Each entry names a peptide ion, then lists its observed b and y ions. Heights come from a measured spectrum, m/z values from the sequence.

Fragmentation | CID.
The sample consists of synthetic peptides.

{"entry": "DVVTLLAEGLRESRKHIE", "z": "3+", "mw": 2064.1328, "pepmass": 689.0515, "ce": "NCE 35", "mz_array": [215.103, 261.145, 314.171, 385.219, 398.203, 415.219, 449.741, 526.298, 527.791, 528.303, 612.844, 641.387, 648.862, 677.365, 682.399, 712.884, 769.426, 769.432, 770.428, 825.968, 834.476, 841.467, 876.492, 898.474, 898.488, 903.005, 926.026, 959.547, 975.560, 1011.572, 1054.575, 1167.659, 1167.673, 1224.681, 1296.716], "intensity_array": [4.9, 1.3, 3.0, 2.0, 2.9, 3.0, 0.3, 0.8, 2.6, 2.1, 7.9, 1.5, 0.9, 11.8, 0.7, 20.5, 26.0, 26.0, 25.4, 33.4, 13.2, 1.0, 100.0, 1.0, 1.0, 3.7, 81.8, 2.6, 0.6, 0.4, 0.2, 0.1, 0.1, 0.1, 0.7], "ion": ["b2", "y2", "b3", "y6(2+)", "y3", "b4", "y7(2+)", "y4", "y8(2+)", "b5", "y10(2+)", "b6", "b12(2+)", "y11(2+)", "y5", "y12(2+)", "y13(2+)", "y6", "b14(2+)", "y14(2+)", "b15(2+)", "b8", "y15(2+)", "y7", "b9", "b16(2+)", "y16(2+)", "b17(2+)", "y17(2+)", "b10", "y8", "y9", "b11", "y10", "b12"]}

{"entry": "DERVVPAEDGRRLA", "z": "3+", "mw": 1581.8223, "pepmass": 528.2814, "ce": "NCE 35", "mz_array": [180.124, 201.093, 203.139, 245.077, 258.174, 286.685, 300.161, 344.198, 348.687, 359.240, 384.206, 401.178, 408.720, 444.238, 448.727, 492.765, 500.246, 506.241, 542.299, 572.363, 591.833, 599.315, 612.802, 687.390, 690.853, 696.367, 734.405, 747.395, 767.405, 816.432, 887.469, 896.447, 984.522, 1011.474, 1068.496], "intensity_array": [0.1, 0.3, 0.4, 1.0, 0.3, 100.0, 0.6, 24.3, 1.3, 1.6, 2.0, 1.9, 0.6, 0.6, 1.4, 9.6, 2.4, 1.4, 5.3, 0.9, 10.8, 8.9, 1.0, 0.3, 0.4, 0.3, 0.1, 0.4, 5.1, 0.1, 0.1, 18.7, 0.1, 23.0, 0.1], "ion": ["y3(2+)", "b3(2+)", "y2", "b2", "y4(2+)", "y5(2+)", "b5(2+)", "y6(2+)", "b6(2+)", "y3", "b7(2+)", "b3", "y7(2+)", "y8(2+)", "b8(2+)", "y9(2+)", "b4", "b9(2+)", "y10(2+)", "y5", "y11(2+)", "b5", "b11(2+)", "y6", "b12(2+)", "b6", "y13(2+)", "b13(2+)", "b7", "y7", "y8", "b8", "y9", "b9", "b10"]}

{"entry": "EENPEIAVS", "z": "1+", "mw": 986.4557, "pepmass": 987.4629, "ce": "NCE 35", "mz_array": [373.135, 389.239, 470.188, 599.231, 615.335, 712.315, 729.378, 783.352, 858.420, 882.420], "intensity_array": [0.4, 0.1, 0.5, 1.3, 6.0, 20.8, 1.8, 19.0, 0.1, 100.0], "ion": ["b3", "y4", "b4", "b5", "y6", "b6", "y7", "b7", "y8", "b8"]}

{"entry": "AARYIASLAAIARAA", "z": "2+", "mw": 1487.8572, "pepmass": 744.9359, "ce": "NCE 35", "mz_array": [299.183, 317.193, 322.198, 367.203, 388.230, 422.256, 423.745, 457.775, 459.264, 462.246, 494.782, 501.314, 514.317, 551.324, 572.352, 575.330, 595.848, 643.389, 646.367, 664.893, 673.899, 700.412, 709.417, 733.399, 756.473, 843.505, 846.483, 914.542, 917.520, 988.557, 1027.626, 1101.641, 1172.679, 1190.689, 1328.780, 1346.790, 1417.827], "intensity_array": [14.6, 3.4, 0.4, 1.0, 8.1, 0.8, 4.9, 0.8, 8.8, 5.7, 8.0, 8.1, 1.8, 4.1, 14.3, 6.9, 1.9, 34.8, 9.7, 75.0, 22.3, 31.3, 100.0, 7.1, 13.8, 39.0, 11.7, 66.3, 19.9, 48.6, 37.5, 24.4, 15.3, 55.5, 0.3, 0.1, 0.1], "ion": ["b3", "y3", "y7(2+)", "b7(2+)", "y4", "y9(2+)", "b8(2+)", "y10(2+)", "b9(2+)", "b4", "b10(2+)", "y5", "y11(2+)", "b11(2+)", "y6", "b5", "y12(2+)", "y7", "b6", "b13(2+)", "y13(2+)", "b14(2+)", "y14(2+)", "b7", "y8", "y9", "b8", "y10", "b9", "b10", "y11", "b11", "b12", "y12", "b13", "y13", "y14"]}

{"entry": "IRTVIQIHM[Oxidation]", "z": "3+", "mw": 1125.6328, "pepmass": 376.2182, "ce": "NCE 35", "mz_array": [135.600, 152.060, 166.053, 186.124, 208.602, 235.658, 270.192, 272.631, 292.200, 303.112, 329.173, 356.229, 371.240, 378.707, 412.771, 416.196, 429.231, 470.309, 481.301, 507.282, 544.255, 583.393, 657.339, 711.451, 824.535], "intensity_array": [0.1, 0.1, 3.6, 0.2, 4.0, 13.0, 3.4, 22.0, 60.8, 11.5, 27.4, 67.1, 1.6, 0.1, 7.8, 82.8, 1.8, 96.5, 6.6, 3.7, 100.0, 26.4, 8.1, 3.9, 0.2], "ion": ["b2(2+)", "y2(2+)", "y1", "b3(2+)", "y3(2+)", "b4(2+)", "b2", "y4(2+)", "b5(2+)", "y2", "y5(2+)", "b6(2+)", "b3", "y6(2+)", "b7(2+)", "y3", "y7(2+)", "b4", "b8(2+)", "y8(2+)", "y4", "b5", "y5", "b6", "b7"]}

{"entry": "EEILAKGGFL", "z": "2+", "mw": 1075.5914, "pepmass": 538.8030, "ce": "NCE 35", "mz_array": [259.092, 261.158, 279.170, 336.192, 353.218, 371.211, 372.177, 393.213, 399.721, 409.760, 473.256, 474.282, 485.261, 521.308, 556.298, 592.345, 684.393, 705.429, 741.414, 798.436, 818.513, 945.504, 947.556], "intensity_array": [9.7, 0.1, 5.1, 0.8, 2.2, 0.1, 8.8, 11.6, 0.1, 15.6, 1.7, 1.4, 6.5, 94.5, 4.7, 100.0, 1.6, 46.8, 0.3, 1.2, 17.1, 3.7, 0.1], "ion": ["b2", "y5(2+)", "y2", "y3", "y7(2+)", "b7(2+)", "b3", "y4", "b8(2+)", "y8(2+)", "b9(2+)", "y9(2+)", "b4", "y5", "b5", "y6", "b6", "y7", "b7", "b8", "y8", "b9", "y9"]}

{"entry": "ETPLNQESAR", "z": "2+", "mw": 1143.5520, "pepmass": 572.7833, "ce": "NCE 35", "mz_array": [175.119, 231.098, 246.156, 328.150, 333.188, 352.670, 409.212, 441.234, 457.738, 462.231, 508.262, 555.277, 590.289, 683.336, 704.332, 812.378, 817.416, 899.411, 914.469, 970.448, 1015.517], "intensity_array": [0.6, 0.9, 1.6, 0.2, 4.0, 0.1, 0.1, 0.9, 100.0, 6.0, 0.6, 12.8, 5.6, 0.3, 8.2, 0.3, 0.7, 0.2, 7.0, 0.4, 0.1], "ion": ["y1", "b2", "y2", "b3", "y3", "y6(2+)", "y7(2+)", "b4", "y8(2+)", "y4", "y9(2+)", "b5", "y5", "b6", "y6", "b7", "y7", "b8", "y8", "b9", "y9"]}

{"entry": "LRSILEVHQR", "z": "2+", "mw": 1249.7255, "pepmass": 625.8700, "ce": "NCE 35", "mz_array": [175.119, 270.192, 292.200, 303.178, 334.677, 357.224, 391.219, 406.255, 440.236, 470.309, 474.785, 491.277, 538.814, 539.305, 569.328, 583.393, 668.347, 712.435, 781.432, 811.504, 894.516, 948.562, 981.548, 1076.621, 1137.649], "intensity_array": [1.5, 15.1, 1.6, 12.2, 3.7, 7.1, 3.7, 1.4, 23.4, 50.5, 13.7, 6.5, 32.9, 100.0, 38.5, 32.9, 24.0, 86.4, 37.1, 29.7, 21.5, 37.2, 66.9, 35.4, 0.6], "ion": ["y1", "b2", "b5(2+)", "y2", "y5(2+)", "b3", "y6(2+)", "b7(2+)", "y3", "b4", "b8(2+)", "y8(2+)", "b9(2+)", "y4", "y9(2+)", "b5", "y5", "b6", "y6", "b7", "y7", "b8", "y8", "b9", "y9"]}

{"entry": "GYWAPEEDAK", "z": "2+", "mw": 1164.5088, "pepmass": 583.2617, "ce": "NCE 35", "mz_array": [218.150, 221.092, 296.135, 333.177, 380.180, 407.171, 462.219, 478.208, 554.751, 591.262, 688.315, 704.304, 759.352, 833.346, 945.431, 948.373, 1019.411], "intensity_array": [1.7, 5.9, 0.1, 1.4, 0.1, 43.7, 1.5, 64.6, 0.8, 1.1, 100.0, 0.7, 65.4, 1.5, 26.1, 2.1, 2.3], "ion": ["y2", "b2", "y5(2+)", "y3", "y7(2+)", "b3", "y4", "b4", "y9(2+)", "y5", "y6", "b6", "y7", "b7", "y8", "b8", "b9"]}

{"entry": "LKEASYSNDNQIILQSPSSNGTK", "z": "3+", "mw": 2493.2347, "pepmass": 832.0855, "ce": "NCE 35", "mz_array": [242.186, 248.160, 265.153, 297.148, 305.182, 345.674, 346.684, 371.229, 389.190, 419.225, 442.266, 447.222, 453.220, 504.735, 506.257, 509.762, 529.298, 566.304, 593.289, 622.846, 625.786, 682.328, 690.342, 692.361, 738.870, 777.374, 779.393, 795.412, 801.410, 858.432, 859.441, 893.436, 901.948, 902.957, 905.432, 951.484, 983.479, 1008.463, 1018.516, 1038.516, 1062.514, 1095.537, 1122.506, 1131.600, 1191.083, 1244.684, 1250.565, 1363.649, 1372.743, 1476.733, 1486.786, 1589.817, 1601.813, 1804.908], "intensity_array": [0.6, 2.2, 1.3, 3.6, 2.1, 2.8, 1.2, 2.3, 2.0, 4.1, 9.4, 3.5, 5.4, 5.3, 4.1, 13.9, 10.8, 7.1, 5.7, 4.9, 3.0, 24.3, 57.5, 3.7, 18.2, 100.0, 16.4, 76.8, 41.6, 1.9, 21.1, 10.7, 5.4, 23.5, 35.0, 1.5, 3.7, 4.2, 52.6, 3.9, 4.8, 16.6, 1.6, 22.4, 4.6, 4.2, 2.5, 5.2, 1.4, 3.9, 0.4, 3.2, 0.5, 0.7], "ion": ["b2", "y2", "b5(2+)", "y6(2+)", "y3", "y7(2+)", "b6(2+)", "b3", "y8(2+)", "y4", "b4", "b8(2+)", "y9(2+)", "b9(2+)", "y5", "y10(2+)", "b5", "y11(2+)", "y6", "y12(2+)", "b11(2+)", "b12(2+)", "y7", "b6", "b13(2+)", "y8", "b7", "b14(2+)", "y15(2+)", "y16(2+)", "b15(2+)", "b8", "y17(2+)", "b16(2+)", "y9", "b17(2+)", "y18(2+)", "b9", "y10", "b19(2+)", "y20(2+)", "b20(2+)", "b10", "y11", "y22(2+)", "y12", "b11", "b12", "y13", "b13", "y14", "b14", "y15", "b16"]}

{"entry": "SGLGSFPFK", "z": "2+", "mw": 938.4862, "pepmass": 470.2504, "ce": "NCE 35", "mz_array": [145.061, 147.113, 258.145, 294.181, 313.171, 315.166, 341.682, 391.234, 398.224, 402.198, 426.734, 538.302, 549.267, 625.334, 646.320, 682.356, 793.388, 795.440, 852.461], "intensity_array": [2.5, 1.6, 21.1, 3.0, 0.1, 6.4, 0.1, 15.8, 49.3, 4.6, 3.0, 14.7, 4.3, 16.9, 1.4, 100.0, 4.1, 11.9, 1.9], "ion": ["b2", "y1", "b3", "y2", "y5(2+)", "b4", "y6(2+)", "y3", "y7(2+)", "b5", "y8(2+)", "y4", "b6", "y5", "b7", "y6", "b8", "y7", "y8"]}

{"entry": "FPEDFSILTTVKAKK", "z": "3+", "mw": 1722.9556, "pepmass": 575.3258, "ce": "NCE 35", "mz_array": [237.674, 245.128, 275.208, 287.208, 337.732, 346.245, 374.171, 388.255, 444.797, 474.340, 489.198, 501.340, 544.856, 573.408, 618.390, 636.266, 674.456, 675.903, 723.298, 725.385, 740.424, 775.504, 788.951, 789.432, 836.383, 888.588, 949.467, 1001.672, 1050.514, 1088.704, 1151.562, 1235.772, 1250.630, 1350.799, 1378.725, 1449.762], "intensity_array": [0.2, 7.8, 0.9, 0.6, 1.9, 3.8, 4.3, 4.5, 7.8, 6.1, 8.4, 3.8, 9.4, 0.1, 12.6, 3.0, 10.0, 30.1, 5.2, 5.9, 100.0, 14.7, 93.7, 93.7, 10.8, 4.9, 3.3, 1.1, 0.6, 0.8, 0.3, 0.2, 0.7, 0.1, 0.5, 0.9], "ion": ["y4(2+)", "b2", "y2", "y5(2+)", "y6(2+)", "y3", "b3", "y7(2+)", "y8(2+)", "y4", "b4", "y9(2+)", "y10(2+)", "y5", "y11(2+)", "b5", "y6", "y12(2+)", "b6", "b13(2+)", "y13(2+)", "y7", "y14(2+)", "b14(2+)", "b7", "y8", "b8", "y9", "b9", "y10", "b10", "y11", "b11", "y12", "b12", "b13"]}

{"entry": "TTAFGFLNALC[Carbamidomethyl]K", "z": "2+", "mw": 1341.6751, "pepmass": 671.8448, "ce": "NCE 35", "mz_array": [203.103, 274.140, 307.143, 420.228, 421.208, 433.234, 461.744, 478.230, 491.265, 535.279, 570.797, 605.308, 621.321, 625.298, 718.392, 738.382, 852.425, 865.460, 922.482, 923.462, 1036.546, 1069.550, 1140.587, 1196.577, 1241.635], "intensity_array": [2.9, 8.8, 24.2, 15.5, 15.2, 1.0, 2.3, 5.5, 22.3, 13.1, 56.3, 52.6, 5.6, 11.5, 52.2, 12.2, 6.3, 33.2, 100.0, 53.2, 12.7, 45.7, 33.1, 11.1, 0.3], "ion": ["b2", "b3", "y2", "y3", "b4", "y7(2+)", "y8(2+)", "b5", "y4", "y9(2+)", "y10(2+)", "y5", "y11(2+)", "b6", "y6", "b7", "b8", "y7", "y8", "b9", "b10", "y9", "y10", "b11", "y11"]}